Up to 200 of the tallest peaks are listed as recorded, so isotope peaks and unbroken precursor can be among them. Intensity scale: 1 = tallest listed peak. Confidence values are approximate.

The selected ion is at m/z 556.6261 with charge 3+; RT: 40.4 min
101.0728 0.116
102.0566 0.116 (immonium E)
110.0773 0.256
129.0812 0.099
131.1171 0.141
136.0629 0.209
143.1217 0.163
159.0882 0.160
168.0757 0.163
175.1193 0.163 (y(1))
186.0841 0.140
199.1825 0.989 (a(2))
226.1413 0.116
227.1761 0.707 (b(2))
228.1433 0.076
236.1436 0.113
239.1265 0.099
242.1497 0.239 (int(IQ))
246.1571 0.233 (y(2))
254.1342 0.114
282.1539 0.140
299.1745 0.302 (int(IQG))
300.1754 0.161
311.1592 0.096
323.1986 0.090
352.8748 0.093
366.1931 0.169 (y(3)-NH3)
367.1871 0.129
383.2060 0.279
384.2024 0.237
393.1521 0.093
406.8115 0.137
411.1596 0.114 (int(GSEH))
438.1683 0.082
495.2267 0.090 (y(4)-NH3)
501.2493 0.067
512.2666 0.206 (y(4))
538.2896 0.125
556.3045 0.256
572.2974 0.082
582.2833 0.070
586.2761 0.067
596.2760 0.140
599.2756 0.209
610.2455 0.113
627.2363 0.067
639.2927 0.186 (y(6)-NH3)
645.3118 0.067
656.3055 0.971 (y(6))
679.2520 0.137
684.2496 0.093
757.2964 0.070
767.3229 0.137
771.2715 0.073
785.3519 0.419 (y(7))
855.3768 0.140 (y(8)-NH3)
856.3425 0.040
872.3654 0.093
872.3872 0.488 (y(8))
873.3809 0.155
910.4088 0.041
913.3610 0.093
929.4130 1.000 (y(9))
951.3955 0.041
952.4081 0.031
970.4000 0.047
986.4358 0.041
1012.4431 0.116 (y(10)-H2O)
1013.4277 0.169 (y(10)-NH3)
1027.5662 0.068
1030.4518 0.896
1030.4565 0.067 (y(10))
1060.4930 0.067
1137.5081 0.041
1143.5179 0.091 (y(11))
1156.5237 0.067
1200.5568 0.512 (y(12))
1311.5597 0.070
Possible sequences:
- IIIQGITGSEGSEHAR (prob. 0.99)
PTMs: none
Calculated mass: 1666.8638 Da
Precursor error: -4.4 ppm
Matched intensity: 51%
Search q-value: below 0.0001
Source protein: Succinate--CoA ligase [ADP-forming] subunit alpha (sucD, Q8NMK8)
Location: 11-26
Residues whose order the peaks leave open: I3-Q4, G11-S12, E13-H14

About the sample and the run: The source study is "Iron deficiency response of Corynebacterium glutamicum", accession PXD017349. Sample origin: Corynebacterium glutamicum ATCC 13032. Enzyme: trypsin. Tandem mass spectra were obtained on TripleTOF 6600.